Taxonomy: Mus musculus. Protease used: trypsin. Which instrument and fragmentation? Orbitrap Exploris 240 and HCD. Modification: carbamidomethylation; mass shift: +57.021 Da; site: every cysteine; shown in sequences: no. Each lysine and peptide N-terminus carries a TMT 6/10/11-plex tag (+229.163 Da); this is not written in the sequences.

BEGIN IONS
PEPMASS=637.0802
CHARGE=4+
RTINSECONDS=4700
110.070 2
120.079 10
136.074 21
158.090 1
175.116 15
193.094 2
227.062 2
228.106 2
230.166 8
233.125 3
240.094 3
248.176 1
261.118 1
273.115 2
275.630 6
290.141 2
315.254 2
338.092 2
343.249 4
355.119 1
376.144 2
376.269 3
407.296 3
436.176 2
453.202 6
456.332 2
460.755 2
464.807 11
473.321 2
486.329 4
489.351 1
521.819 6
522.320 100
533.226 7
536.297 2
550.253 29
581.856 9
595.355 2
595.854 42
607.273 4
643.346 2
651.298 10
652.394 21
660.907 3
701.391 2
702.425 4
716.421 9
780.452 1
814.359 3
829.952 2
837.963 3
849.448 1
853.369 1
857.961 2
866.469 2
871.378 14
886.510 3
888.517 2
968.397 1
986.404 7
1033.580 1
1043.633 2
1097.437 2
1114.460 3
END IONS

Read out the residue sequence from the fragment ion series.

The precursor at m/z 637.0802, charge 4+, has a neutral mass of 2544.292 Da.

The y series is read from the C-terminus and starts from water plus a proton (19.018):
y1 175.116: +156.098 = R
y2 290.141: +115.025 = D
y3 453.202: +163.061 = Y
y4 550.253: +97.051 = P
y5 651.298: +101.045 = T
y6 814.359: +163.061 = Y
y7 871.378: +57.019 = G
y8 986.404: +115.026 = possibly D
y9 1114.460: +128.056 = Q
What remains between the final y ion and the whole peptide (MH+)? 1430.84 = unidentified residues

b series (read from the N-terminus; start 1.007, a proton):
b1 343.249: +342.242 = L/I with the terminal +229.16
b2 456.332: +113.083 = L/I
b 1043.633: +587.301 = unidentified residues

From b 1043.633, y 1114.460 and the neutral mass: 388.21 = unidentified residues

From these steps alone: LL(587.301 Da)(388.21 Da)Q(115.026 Da)GYTPYDR. Each L may be isoleucine.

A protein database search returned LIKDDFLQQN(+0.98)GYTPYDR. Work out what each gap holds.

Gap 587.301 -> K(+229.16)DD (587.312)
Gap 388.21 -> FLQ (388.211)
Gap 115.026 -> N(+0.98) (115.027)
Total: 2544.327 Da calculated, 2544.292 Da from the precursor.

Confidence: confident
Ion assignments: y1 175.116; y2 290.141; y3 453.202; y4 550.253; y4++ 275.630; y5 651.298; y6 814.359; y7 871.378; y8 986.404; y9 1114.460; b1 343.249; b2 456.332; b3++ 407.296; b4++ 464.807; b5 1043.633; b5++ 522.320; b6++ 595.854; b7++ 652.394; b8++ 716.421; b9++ 780.452; b10++ 837.963; b11++ 866.469; y1-NH3 158.090; y2-NH3 273.115; y3-NH3 436.176; y4-NH3 533.226; y7-H2O 853.369; y8-H2O 968.397; y9-NH3 1097.437; b11-NH3++ 857.961; a1 315.254; internal-PY-CO 233.125; internal-PY 261.118; internal-PYD 376.144; internal-IKDD 701.391; Imm-F 120.079; Imm-Y 136.074; tag ion 230.166